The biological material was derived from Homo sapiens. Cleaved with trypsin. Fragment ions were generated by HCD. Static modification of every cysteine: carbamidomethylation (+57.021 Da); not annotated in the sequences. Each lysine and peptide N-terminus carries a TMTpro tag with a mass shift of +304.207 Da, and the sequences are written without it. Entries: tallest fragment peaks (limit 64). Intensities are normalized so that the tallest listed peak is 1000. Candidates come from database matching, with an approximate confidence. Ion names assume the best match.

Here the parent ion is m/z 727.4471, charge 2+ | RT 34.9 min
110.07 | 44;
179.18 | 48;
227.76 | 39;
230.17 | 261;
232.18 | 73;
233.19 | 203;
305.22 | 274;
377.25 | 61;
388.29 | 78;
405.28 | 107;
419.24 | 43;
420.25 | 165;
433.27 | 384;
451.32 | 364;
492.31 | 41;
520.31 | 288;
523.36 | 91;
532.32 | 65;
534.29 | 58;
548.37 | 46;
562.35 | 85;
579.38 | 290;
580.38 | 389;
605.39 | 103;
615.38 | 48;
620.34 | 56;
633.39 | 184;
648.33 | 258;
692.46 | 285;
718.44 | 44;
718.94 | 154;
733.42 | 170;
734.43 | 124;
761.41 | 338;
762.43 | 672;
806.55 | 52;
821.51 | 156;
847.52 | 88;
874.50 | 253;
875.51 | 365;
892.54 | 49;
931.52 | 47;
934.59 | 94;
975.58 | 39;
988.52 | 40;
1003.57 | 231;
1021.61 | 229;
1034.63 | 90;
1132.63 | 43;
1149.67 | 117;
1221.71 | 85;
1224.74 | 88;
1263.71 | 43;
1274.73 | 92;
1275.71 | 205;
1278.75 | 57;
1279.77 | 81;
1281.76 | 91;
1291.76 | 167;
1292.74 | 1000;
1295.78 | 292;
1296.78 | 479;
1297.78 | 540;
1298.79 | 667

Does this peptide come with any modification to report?
No modifications to list.

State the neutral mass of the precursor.
Result 1452.880 Da; calc: (m/z − 1.00728) × 2.

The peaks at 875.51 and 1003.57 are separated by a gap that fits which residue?
A difference of 128.06 is observed; it matches glutamine (Q), residue mass 128.06.

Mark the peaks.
{"451.32": "y1", "579.38": "y2", "692.46": "y3", "821.51": "y4", "934.59": "y5", "1021.61": "y6", "433.27": "b1", "520.31": "b2", "633.39": "b3", "762.43": "b4", "875.51": "b5", "1003.57": "b6", "562.35": "y2-NH3", "615.38": "b3-H2O", "405.28": "a1", "492.31": "a2", "605.39": "a3", "734.43": "a4", "847.52": "a5", "975.58": "a6", "718.44": "parent-H2O 2+", "718.94": "parent-NH3 2+", "305.22": "whole tag"}

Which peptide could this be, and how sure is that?
QSLELQK (confidence 0.99)

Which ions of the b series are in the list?
b1, b2, b3, b4, b5 and b6.

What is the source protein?
Tyrosine-protein kinase BAZ1B (BAZ1B, Q9UIG0), residues 1341 to 1347.

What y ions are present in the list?
y1, y2, y3, y4, y5 and y6.

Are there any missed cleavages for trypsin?
Count: 0.